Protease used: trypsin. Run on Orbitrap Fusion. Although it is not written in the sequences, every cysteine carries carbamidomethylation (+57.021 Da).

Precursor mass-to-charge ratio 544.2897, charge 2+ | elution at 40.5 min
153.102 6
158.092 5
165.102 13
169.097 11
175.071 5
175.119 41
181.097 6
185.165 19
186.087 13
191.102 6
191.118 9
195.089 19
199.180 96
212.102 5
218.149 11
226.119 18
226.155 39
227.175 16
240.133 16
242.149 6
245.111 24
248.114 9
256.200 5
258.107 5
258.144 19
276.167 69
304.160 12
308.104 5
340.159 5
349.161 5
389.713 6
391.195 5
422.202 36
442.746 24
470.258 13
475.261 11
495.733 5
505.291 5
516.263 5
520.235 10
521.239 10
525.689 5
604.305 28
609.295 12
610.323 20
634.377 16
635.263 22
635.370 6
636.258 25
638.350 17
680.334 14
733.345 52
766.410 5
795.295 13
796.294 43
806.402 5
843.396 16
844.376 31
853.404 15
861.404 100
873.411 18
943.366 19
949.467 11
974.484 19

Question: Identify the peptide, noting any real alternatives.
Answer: LLQEERQTA
P(correct): 0.99
Alternatives: -

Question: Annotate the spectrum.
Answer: y7 at 861.404, a2 at 199.180, y6 at 733.345, y7-H2O(2+) at 422.202, y7-NH3 at 844.376, y5 at 604.305, y8 at 974.484, b2 at 227.175, y7-H2O at 843.396, y4 at 475.261, y2 at 191.102
Another precursor seems to contribute: AAFCDEDTR/2 at m/z 542.72, with y1 at 175.119, y2 at 276.167, y3 at 391.195, y4 at 520.235, y5 at 635.263, y6 at 795.295